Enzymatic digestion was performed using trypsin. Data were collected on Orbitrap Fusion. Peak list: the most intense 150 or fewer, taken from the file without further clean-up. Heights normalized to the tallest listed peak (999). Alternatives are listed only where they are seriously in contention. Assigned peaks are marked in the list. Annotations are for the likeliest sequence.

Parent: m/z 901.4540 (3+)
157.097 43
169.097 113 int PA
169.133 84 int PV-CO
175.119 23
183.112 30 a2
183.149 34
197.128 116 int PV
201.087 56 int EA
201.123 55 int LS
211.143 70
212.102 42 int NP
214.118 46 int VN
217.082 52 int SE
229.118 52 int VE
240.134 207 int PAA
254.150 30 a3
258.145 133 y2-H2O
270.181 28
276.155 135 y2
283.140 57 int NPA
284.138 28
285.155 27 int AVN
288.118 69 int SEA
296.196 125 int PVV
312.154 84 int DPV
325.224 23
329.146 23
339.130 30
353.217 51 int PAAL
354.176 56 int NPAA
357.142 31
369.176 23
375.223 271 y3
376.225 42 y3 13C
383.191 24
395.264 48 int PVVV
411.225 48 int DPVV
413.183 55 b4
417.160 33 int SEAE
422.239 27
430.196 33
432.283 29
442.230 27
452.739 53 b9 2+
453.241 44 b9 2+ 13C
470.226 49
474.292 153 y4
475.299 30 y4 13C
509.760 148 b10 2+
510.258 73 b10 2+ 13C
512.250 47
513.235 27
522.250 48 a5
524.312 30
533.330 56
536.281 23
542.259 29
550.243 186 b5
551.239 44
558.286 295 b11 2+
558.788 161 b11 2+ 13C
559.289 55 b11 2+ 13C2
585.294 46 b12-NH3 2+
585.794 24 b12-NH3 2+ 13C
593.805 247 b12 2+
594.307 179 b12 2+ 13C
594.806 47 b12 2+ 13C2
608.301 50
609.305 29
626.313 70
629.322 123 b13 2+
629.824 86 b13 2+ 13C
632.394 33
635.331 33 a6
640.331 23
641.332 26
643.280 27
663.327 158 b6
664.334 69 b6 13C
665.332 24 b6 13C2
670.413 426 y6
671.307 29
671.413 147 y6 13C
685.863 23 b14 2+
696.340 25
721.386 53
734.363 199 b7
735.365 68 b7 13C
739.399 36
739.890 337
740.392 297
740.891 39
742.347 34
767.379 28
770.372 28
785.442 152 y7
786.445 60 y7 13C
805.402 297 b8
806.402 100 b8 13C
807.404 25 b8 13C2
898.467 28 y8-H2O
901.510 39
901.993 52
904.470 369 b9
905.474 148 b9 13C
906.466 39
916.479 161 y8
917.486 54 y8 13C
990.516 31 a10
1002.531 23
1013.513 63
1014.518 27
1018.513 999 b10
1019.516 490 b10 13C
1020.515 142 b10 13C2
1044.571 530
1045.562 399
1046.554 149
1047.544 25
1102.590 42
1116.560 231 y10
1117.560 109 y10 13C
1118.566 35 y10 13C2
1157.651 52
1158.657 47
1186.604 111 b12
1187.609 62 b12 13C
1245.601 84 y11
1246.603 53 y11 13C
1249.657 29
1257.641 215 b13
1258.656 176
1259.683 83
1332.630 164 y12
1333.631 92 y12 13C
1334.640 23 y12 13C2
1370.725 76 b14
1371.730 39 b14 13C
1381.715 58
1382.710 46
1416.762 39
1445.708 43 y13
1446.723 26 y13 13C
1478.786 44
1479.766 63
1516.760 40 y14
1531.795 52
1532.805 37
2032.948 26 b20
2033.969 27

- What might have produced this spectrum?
  [-17.0265]-QVAMHIAAVNPAALSEAEMDPVVVEK
P(correct): 99%